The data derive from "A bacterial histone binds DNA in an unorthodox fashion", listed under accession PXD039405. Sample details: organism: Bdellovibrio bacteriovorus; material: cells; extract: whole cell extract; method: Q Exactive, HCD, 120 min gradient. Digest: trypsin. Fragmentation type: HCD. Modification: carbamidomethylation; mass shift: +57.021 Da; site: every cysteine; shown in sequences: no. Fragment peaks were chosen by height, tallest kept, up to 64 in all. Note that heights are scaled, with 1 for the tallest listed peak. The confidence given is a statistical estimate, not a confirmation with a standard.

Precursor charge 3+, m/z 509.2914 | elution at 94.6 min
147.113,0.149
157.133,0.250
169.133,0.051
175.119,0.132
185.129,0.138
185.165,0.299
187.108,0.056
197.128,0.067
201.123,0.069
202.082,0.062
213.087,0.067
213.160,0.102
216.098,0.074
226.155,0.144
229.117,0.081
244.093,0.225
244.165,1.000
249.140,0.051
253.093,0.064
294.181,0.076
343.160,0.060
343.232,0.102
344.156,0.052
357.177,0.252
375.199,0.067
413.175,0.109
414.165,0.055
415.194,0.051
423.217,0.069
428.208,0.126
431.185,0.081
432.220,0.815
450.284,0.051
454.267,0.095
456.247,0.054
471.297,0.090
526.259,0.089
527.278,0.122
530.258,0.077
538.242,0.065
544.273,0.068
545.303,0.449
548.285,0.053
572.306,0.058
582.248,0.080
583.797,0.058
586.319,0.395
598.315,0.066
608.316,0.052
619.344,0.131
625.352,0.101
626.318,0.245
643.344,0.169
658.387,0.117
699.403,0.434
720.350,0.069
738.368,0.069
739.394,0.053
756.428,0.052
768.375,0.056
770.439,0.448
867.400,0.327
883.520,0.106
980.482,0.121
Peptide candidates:
  IVSNTGALALDQVPK: confident
Elemental formula: C67H116N18O22 | Mass error: +0.8 ppm | Share of listed intensity explained: 58% | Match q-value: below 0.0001 | Species: Bdellovibrio bacteriovorus | Precursor neutral mass: 1524.852 Da | Order taken from the database: I1-V2, S3-G6
Peak assignments:
147.113,0.149 [y1+]
157.133,0.250 [internal-AL-CO]
169.133,0.051 [internal-VP-CO]
175.119,0.132 [?]
185.129,0.138 [internal-AL]
185.165,0.299 [a2+]
187.108,0.056 [internal-VS]
197.128,0.067 [internal-VP]
201.123,0.069 [internal-LD-CO]
202.082,0.062 [internal-SN]
213.087,0.067 [?]
213.160,0.102 [b2+]
216.098,0.074 [internal-NT]
226.155,0.144 [y2-H2O+]
229.117,0.081 [internal-LD]
244.093,0.225 [internal-DQ]
244.165,1.000 [y2+]
249.140,0.051 [?]
253.093,0.064 [?]
294.181,0.076 [?]
343.160,0.060 [internal-DQV]
343.232,0.102 [y3+]
344.156,0.052 [internal-NTGA]
357.177,0.252 [internal-LDQ]
375.199,0.067 [?]
413.175,0.109 [?]
414.165,0.055 [?]
415.194,0.051 [?]
423.217,0.069 [?]
428.208,0.126 [?]
431.185,0.081 [?]
432.220,0.815 [?]
450.284,0.051 [?]
454.267,0.095 [y4-NH3+]
456.247,0.054 [internal-LDQV]
471.297,0.090 [y4+]
526.259,0.089 [?]
527.278,0.122 [?]
530.258,0.077 [?]
538.242,0.065 [?]
544.273,0.068 [?]
545.303,0.449 [?]
548.285,0.053 [?]
572.306,0.058 [b6+]
582.248,0.080 [?]
583.797,0.058 [?]
586.319,0.395 [y5+]
598.315,0.066 [?]
608.316,0.052 [?]
619.344,0.131 [?]
625.352,0.101 [?]
626.318,0.245 [b7-NH3+]
643.344,0.169 [b7+]
658.387,0.117 [?]
699.403,0.434 [y6+]
720.350,0.069 [?]
738.368,0.069 [?]
739.394,0.053 [b8-NH3+]
756.428,0.052 [b8+]
768.375,0.056 [?]
770.439,0.448 [y7+]
867.400,0.327 [?]
883.520,0.106 [y8+]
980.482,0.121 [?]
Apparently also in the isolation window: WVHDSIEILGAER, 3+, precursor 508.93. Ions: y1+ 175.119, y3+ 375.199, b3+ 423.217, y4+ 432.220, b4+ 538.242, y5+ 545.303, y6+ 658.387, b7+ 867.400, b8+ 980.482